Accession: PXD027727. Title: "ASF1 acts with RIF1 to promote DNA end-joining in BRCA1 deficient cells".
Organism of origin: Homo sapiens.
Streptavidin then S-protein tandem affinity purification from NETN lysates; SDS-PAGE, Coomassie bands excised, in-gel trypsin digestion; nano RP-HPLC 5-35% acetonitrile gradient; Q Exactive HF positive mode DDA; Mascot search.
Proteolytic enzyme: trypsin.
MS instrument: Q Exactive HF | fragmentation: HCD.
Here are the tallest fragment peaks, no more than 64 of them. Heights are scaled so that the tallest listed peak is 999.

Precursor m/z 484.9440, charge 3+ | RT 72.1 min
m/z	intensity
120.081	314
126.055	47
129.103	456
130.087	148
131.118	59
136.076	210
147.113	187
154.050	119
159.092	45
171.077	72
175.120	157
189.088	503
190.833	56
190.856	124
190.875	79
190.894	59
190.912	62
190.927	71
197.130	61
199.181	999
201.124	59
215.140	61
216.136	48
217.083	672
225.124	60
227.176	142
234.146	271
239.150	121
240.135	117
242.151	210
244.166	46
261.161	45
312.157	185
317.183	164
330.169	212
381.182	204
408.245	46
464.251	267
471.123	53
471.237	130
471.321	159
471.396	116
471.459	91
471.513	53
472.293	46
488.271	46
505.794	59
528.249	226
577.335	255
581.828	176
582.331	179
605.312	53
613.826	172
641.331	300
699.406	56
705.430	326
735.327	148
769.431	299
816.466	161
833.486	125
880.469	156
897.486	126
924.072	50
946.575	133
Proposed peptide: LISELQKLFM[+15.9949]SK 99%
Mods: oxidation on M10; Calculated monoisotopic mass: 1451.8058 Da; Error: +3.0 ppm; From protein: Telomere-associated protein RIF1 (RIF1, Q5UIP0); Residues: 233-244; Organism: Homo sapiens; Order not shown by the fragments: S3-E4
Peak assignments:
120.081	314	imm F
126.055	47	n/a
129.103	456	y1-H2O
130.087	148	y1-NH3
131.118	59	n/a
136.076	210	n/a
147.113	187	y1
154.050	119	n/a
159.092	45	n/a
171.077	72	n/a
175.120	157	n/a
189.088	503	n/a
190.833	56	n/a
190.856	124	n/a
190.875	79	n/a
190.894	59	n/a
190.912	62	n/a
190.927	71	n/a
197.130	61	n/a
199.181	999	a2
201.124	59	n/a
215.140	61	n/a
216.136	48	y2-H2O
217.083	672	n/a
225.124	60	n/a
227.176	142	b2
234.146	271	y2
239.150	121	n/a
240.135	117	n/a
242.151	210	n/a
244.166	46	n/a
261.161	45	n/a
312.157	185	internal-ISE-H2O
317.183	164	y3-CH4SO
330.169	212	internal-ISE
381.182	204	y3
408.245	46	n/a
464.251	267	y4-CH4SO
471.123	53	n/a
471.237	130	n/a
471.321	159	n/a
471.396	116	n/a
471.459	91	n/a
471.513	53	n/a
472.293	46	n/a
488.271	46	n/a
505.794	59	y8 2+
528.249	226	y4
577.335	255	y5-CH4SO
581.828	176	y10-CH4SO 2+
582.331	179	y10-CH4SO 2+ isotope
605.312	53	y10-NH3 2+
613.826	172	y10 2+
641.331	300	y5
699.406	56	n/a
705.430	326	y6-CH4SO
735.327	148	n/a
769.431	299	y6
816.466	161	n/a
833.486	125	y7-CH4SO
880.469	156	y7-NH3
897.486	126	y7
924.072	50	n/a
946.575	133	y8-CH4SO